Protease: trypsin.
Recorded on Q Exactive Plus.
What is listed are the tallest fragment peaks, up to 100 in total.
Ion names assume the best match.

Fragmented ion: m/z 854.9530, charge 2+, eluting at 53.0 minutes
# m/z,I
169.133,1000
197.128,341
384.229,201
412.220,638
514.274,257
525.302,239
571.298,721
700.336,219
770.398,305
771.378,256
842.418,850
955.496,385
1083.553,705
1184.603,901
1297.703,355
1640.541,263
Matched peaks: {"514.274": "y4", "571.298": "y5", "700.336": "y6", "771.378": "y7", "842.418": "y8", "955.496": "y9", "1083.553": "y10", "1184.603": "y11", "1297.703": "y12", "197.128": "b2", "412.220": "b5", "525.302": "b6", "169.133": "a2"}
Proposed peptides:
1. PVSGALTQLAAQ[Deamidated]GPQNR (confident)
Monoisotopic mass: 1707.8904 Da
Share of listed intensity explained: 90%
Bond coverage: 10 of 16
Observed mass: 1707.891 Da